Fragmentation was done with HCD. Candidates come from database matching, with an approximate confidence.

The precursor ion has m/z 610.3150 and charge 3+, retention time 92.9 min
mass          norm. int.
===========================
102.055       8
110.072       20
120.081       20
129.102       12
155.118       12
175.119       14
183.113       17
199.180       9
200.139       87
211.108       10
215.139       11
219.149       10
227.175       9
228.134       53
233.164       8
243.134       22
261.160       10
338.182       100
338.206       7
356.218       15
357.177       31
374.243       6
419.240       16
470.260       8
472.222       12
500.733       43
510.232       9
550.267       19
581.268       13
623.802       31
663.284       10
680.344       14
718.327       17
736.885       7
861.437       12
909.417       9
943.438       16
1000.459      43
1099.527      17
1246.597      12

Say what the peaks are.
102.055 [immonium E] | 110.072 [immonium H] | 120.081 [immonium F] | 175.119 [y1+] | 199.180 [int(LI-CO)] | 200.139 [a2+] | 211.108 [b2-NH3+] | 215.139 [int(LE-CO)] | 227.175 [int(LI)] | 228.134 [b2+] | 233.164 [int(IF-CO)] | 243.134 [int(LE)] | 261.160 [int(IF)] | 338.182 [y2+] | 338.206 [int(LEL-H2O)] | 356.218 [int(LEL)] | 357.177 [b3+] | 374.243 [int(LIF)] | 470.260 [b4+] | 472.222 [y8++] | 500.733 [y9++] | 510.232 [y4+] | 550.267 [y10++] | 581.268 [y5+] | 623.802 [y11++] | 680.344 [y12++] | 718.327 [y6+] | 736.885 [y13++] | 943.438 [y8+] | 1000.459 [y9+] | 1099.527 [y10+] | 1246.597 [y11+]

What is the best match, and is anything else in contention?
NLELIFVGPQHAGN[+0.9840]YR, probability 0.99